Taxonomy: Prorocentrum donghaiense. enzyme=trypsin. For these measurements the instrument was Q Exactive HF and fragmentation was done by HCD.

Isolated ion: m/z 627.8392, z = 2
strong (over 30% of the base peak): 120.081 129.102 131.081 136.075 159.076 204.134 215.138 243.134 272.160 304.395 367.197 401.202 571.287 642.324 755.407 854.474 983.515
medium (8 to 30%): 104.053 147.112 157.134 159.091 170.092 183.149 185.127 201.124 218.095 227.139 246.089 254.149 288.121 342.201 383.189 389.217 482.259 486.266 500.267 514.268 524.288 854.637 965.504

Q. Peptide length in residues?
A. Peptide length = 12 residues.

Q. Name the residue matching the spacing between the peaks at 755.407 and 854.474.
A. The gap comes to 99.067. The residue that fits is valine (V), residue mass 99.068.

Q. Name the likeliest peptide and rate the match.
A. {"SALEVLAGFYGK": "confident"}

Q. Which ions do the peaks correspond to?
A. 120.081 imm F, 129.102 y_1-18, 131.081 a_2, 136.075 imm Y, 147.112 y_1, 157.134 int(AL-28), 159.076 b_2, 185.127 int(AL), 204.134 y_2, 215.138 int(LE-28), 243.134 int(LE), 254.149 b_3-18, 272.160 b_3, 342.201 int(LEV), 367.197 y_3, 383.189 b_4-18, 389.217 int(LAGF), 401.202 b_4, 482.259 b_5-18, 500.267 b_5, 514.268 y_4, 571.287 y_5, 642.324 y_6, 755.407 y_7, 854.474 y_8, 965.504 y_9-18, 983.515 y_9

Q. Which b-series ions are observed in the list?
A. b2, b3, b4 and b5.

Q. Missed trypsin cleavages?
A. None.

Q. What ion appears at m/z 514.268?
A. What appears at m/z 514.268 is y_4, namely the last 4 residues (FYGK), charge 1+.

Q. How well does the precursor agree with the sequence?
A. Computed m/z 627.8401, giving -1.4 ppm error.